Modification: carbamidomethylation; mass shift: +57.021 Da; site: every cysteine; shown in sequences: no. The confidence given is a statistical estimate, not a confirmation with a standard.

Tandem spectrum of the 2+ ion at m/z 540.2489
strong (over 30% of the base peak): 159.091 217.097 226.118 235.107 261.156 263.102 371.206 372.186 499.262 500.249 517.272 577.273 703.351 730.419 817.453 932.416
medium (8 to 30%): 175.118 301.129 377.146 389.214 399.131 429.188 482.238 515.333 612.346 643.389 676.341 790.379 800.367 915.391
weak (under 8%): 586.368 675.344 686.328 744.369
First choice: FDNWQQNK
Confidence in the match: 99%
Close rivals: none close
Elemental formula: C48H66N14O15 | Mass error: +0.0 ppm | Share of listed intensity explained: 59% | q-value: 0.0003 | Organism: Salmo salar | Precursor neutral mass: 1078.483 Da | Order not fixed by the main ion series: N7-K8
Explained peaks: 261.156 y2; 389.214 y3; 517.272 y4; 703.351 y5; 932.416 y7; 263.102 b2; 377.146 b3; 371.206 y3-H2O; 372.186 y3-NH3; 499.262 y4-H2O; 500.249 y4-NH3; 686.328 y5-NH3; 800.367 y6-NH3; 235.107 a2; 301.129 internal NW; 429.188 internal NWQ; 159.091 immonium W

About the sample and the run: The sample under study is from Salmo salar. The sample: material: blood plasma. Protease: trypsin. The instrument used was Q Exactive.